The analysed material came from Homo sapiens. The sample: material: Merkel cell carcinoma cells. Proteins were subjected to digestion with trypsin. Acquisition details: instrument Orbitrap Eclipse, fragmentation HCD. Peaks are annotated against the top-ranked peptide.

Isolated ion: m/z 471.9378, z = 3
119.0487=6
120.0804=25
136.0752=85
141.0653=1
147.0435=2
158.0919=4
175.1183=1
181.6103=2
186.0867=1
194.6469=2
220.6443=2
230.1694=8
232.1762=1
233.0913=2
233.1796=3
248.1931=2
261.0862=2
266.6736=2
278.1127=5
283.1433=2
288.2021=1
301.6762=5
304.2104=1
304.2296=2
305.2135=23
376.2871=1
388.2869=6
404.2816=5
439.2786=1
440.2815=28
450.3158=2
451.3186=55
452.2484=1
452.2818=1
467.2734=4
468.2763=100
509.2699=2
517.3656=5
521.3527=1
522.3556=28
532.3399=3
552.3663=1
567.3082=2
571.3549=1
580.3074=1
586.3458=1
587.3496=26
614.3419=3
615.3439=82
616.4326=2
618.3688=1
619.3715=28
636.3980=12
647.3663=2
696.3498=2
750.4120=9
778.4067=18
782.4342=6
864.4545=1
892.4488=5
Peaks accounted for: y_1 = 451.3186; y_2 = 522.3556; b_1 = 452.2484; b_3 = 580.3074; b_7 = 892.4488; a_7 = 864.4545; intact tag = 305.2135
Rank 1: [TMTpro]-M[Oxidation]AGGSPAAK[TMTpro]
P(correct): 90%
Modified residues: a TMTpro tag on the N-terminus, oxidation on M1 and a TMTpro tag on K9 | Calculated monoisotopic mass: 1412.7943 Da | Share of listed intensity explained: 18% | Bonds covered: 4 of 8 | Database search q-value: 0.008 | From protein: Doublecortin domain-containing protein 2B (DCDC2B, A2VCK2) | Protein positions: 1-9 | Observed mass: 1412.792 Da